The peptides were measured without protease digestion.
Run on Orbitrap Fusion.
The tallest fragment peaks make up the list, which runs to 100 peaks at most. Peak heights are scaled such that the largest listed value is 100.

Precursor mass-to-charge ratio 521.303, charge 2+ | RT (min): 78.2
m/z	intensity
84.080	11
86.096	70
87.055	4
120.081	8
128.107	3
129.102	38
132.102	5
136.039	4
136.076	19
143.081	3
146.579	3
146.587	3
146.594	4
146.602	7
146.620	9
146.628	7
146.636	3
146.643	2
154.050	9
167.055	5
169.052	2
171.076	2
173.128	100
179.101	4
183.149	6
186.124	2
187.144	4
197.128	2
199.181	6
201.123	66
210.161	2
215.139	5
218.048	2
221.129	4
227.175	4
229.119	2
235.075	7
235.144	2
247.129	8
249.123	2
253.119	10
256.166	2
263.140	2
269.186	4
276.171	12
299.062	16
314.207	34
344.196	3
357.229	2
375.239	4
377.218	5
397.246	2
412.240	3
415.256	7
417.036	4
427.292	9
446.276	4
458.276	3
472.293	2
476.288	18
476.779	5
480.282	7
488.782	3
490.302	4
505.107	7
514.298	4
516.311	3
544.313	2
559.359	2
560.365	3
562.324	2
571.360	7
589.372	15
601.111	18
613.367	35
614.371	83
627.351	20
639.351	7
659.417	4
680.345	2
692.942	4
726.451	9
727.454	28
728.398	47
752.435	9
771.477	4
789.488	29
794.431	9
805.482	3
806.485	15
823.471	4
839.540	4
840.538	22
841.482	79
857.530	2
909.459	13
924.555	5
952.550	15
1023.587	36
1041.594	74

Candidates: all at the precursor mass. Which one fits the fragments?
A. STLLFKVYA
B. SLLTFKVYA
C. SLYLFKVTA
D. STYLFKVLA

B
The b and y ions that match come to 8 for A, 12 for B, 5 for C and 2 for D.

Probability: 0.99
Explained peaks: 253.119 (y2) | 480.282 (y4) | 627.351 (y5) | 728.398 (y6) | 841.482 (y7) | 201.123 (b2) | 314.207 (b3) | 415.256 (b4) | 562.324 (b5) | 789.488 (b7) | 952.550 (b8) | 476.779 (b8++) | 823.471 (y7-H2O) | 412.240 (y7-H2O++) | 397.246 (b4-H2O) | 544.313 (b5-H2O) | 771.477 (b7-H2O) | 173.128 (a2) | 924.555 (a8) | 1041.594 (precursor) | 187.144 (internal LT-CO) | 197.128 (internal LT-H2O) | 199.181 (internal LL-CO) | 215.139 (internal LT) | 221.129 (internal TF-CO) | 227.175 (internal LL) | 235.144 (internal VY-CO) | 249.123 (internal TF) | 263.140 (internal VY) | 276.171 (internal FK) | 375.239 (internal FKV) | 377.218 (internal TFK) | 476.288 (internal TFKV) | 490.302 (internal LTFK) | 84.080 (imm K-NH3) | 86.096 (imm L/I) | 120.081 (imm F) | 136.076 (imm Y)